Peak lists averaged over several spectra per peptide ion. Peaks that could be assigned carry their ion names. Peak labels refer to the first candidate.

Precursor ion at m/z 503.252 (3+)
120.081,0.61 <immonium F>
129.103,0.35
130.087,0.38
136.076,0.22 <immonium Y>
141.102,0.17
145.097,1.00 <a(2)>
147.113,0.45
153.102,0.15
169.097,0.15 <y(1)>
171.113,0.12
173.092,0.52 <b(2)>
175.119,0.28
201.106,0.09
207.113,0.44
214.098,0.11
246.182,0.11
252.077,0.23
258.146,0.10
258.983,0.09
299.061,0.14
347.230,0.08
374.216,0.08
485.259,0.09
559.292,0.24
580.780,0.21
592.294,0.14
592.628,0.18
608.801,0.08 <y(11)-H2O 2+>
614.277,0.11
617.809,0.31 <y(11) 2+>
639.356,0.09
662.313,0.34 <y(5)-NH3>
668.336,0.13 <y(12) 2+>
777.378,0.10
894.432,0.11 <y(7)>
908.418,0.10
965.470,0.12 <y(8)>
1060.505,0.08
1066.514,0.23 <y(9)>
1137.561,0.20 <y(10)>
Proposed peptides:
1. TATPATASQFYTVK plus a sodium ion in place of a proton (+21.982 Da), site not determined 99%
Taxon: Escherichia coli

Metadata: Sample origin: Escherichia coli. Spectra were acquired by HCD fragmentation.